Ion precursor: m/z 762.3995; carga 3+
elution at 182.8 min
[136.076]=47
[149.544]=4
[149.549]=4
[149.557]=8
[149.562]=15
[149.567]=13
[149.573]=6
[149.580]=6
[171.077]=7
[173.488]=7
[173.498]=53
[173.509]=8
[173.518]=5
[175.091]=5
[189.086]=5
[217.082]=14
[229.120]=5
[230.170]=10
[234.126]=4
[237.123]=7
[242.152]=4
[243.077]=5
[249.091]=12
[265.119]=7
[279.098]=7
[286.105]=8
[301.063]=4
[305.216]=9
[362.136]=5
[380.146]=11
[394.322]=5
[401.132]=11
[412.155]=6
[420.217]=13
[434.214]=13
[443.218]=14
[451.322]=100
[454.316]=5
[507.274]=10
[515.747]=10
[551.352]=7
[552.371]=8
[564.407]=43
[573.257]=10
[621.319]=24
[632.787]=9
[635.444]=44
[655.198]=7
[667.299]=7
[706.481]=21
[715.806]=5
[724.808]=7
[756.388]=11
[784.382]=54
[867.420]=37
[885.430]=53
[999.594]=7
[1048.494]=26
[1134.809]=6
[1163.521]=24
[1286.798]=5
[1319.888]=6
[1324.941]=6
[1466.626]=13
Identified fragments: 136.076 [imm. Y], 171.077 [int. TS-H2O], 189.086 [int. TS], 217.082 [int. DT], 229.120 [int. DL], 237.123 [int. YT-CO], 265.119 [int. YT], 279.098 [int. YD], 305.216 [whole tag], 362.136 [int. TYD-H2O], 380.146 [int. TYD], 451.322 [y1], 507.274 [b2], 564.407 [y2], 621.319 [b4], 635.444 [y3], 706.481 [y4], 756.388 [a5], 784.382 [b5], 867.420 [b6-H2O], 885.430 [b6], 1048.494 [b7], 1163.521 [b8], 1466.626 [b11]
ID: [+304.2071]-SDGGYTYDTSDLAAIK[+304.2071]
Certainty: 99%
PTMs: a TMTpro tag on the N-terminus and a TMTpro tag on K16
Chemical formula: C88[13C]14H159N19[15N]4O35
Calculated mass: 2284.1720 Da
Matched intensity: 63%
Cleavages seen: 11 of 15
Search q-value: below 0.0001
Protein match: Arginine--tRNA ligase, cytoplasmic (Rars1, Q9D0I9)
Measured neutral mass: 2284.177 Da
Order taken from the database: S1-D2, T9-D11

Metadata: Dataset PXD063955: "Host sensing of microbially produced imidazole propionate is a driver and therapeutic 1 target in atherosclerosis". The sample analysed here came from Mus musculus. The protein sample was treated with trypsin for digestion. Precursors were fragmented using HCD; instrument: Orbitrap Fusion.